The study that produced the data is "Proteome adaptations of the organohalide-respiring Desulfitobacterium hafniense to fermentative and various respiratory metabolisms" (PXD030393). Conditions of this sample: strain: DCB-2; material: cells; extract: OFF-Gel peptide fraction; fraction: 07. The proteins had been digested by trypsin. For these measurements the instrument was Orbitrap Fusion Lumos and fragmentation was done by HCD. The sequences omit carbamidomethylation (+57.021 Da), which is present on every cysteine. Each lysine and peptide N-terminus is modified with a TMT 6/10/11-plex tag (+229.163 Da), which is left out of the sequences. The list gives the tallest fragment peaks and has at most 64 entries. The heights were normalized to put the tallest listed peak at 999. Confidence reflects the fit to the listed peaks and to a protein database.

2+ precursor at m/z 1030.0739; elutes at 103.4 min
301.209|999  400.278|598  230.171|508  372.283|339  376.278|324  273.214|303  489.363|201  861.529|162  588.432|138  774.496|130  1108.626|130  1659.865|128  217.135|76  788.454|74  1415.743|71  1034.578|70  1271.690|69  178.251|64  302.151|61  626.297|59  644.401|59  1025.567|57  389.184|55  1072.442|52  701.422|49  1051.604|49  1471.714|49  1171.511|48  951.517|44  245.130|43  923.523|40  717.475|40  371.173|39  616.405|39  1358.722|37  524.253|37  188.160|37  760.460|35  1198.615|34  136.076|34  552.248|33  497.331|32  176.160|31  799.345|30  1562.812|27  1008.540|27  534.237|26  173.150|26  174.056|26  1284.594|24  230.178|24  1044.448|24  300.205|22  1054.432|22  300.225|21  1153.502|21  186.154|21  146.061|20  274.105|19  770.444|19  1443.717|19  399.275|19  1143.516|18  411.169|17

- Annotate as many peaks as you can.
  376.278 -> y1, 489.363 -> y2, 588.432 -> y3, 717.475 -> y4, 774.496 -> y5, 861.529 -> y6, 1051.604 -> y7, 1108.626 -> y8, 1271.690 -> y9, 1358.722 -> y10, 1415.743 -> y11, 1562.812 -> y12, 1659.865 -> y13, 301.209 -> b1, 400.278 -> b2, 497.331 -> b3, 644.401 -> b4, 701.422 -> b5, 788.454 -> b6, 951.517 -> b7, 1008.540 -> b8, 1198.615 -> b9, 1471.714 -> b12, 1034.578 -> y7-17, 770.444 -> b6-18, 273.214 -> a1, 372.283 -> a2, 616.405 -> a4, 760.460 -> a6, 923.523 -> a7, 1443.717 -> a12, 217.135 -> PF-28 internal, 245.130 -> PF internal, 274.105 -> SGE internal, 302.151 -> PFG internal, 389.184 -> PFGS internal, 411.169 -> YGW(kyn) internal, 552.248 -> PFGSY internal, 136.076 -> Imm-Y, 230.171 -> tag ion

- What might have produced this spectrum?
  AVPFGSYGW(kyn)SGEVIK
Conf.: high, 90%

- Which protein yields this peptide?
  Beta-lactamase domain protein (Dhaf_1187, B8G130), residues 338 to 352.

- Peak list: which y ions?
  y1, y2, y3, y4, y5, y6, y7, y8, y9, y10, y11, y12 and y13.

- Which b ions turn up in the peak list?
  b1, b2, b3, b4, b5, b6, b7, b8, b9 and b12.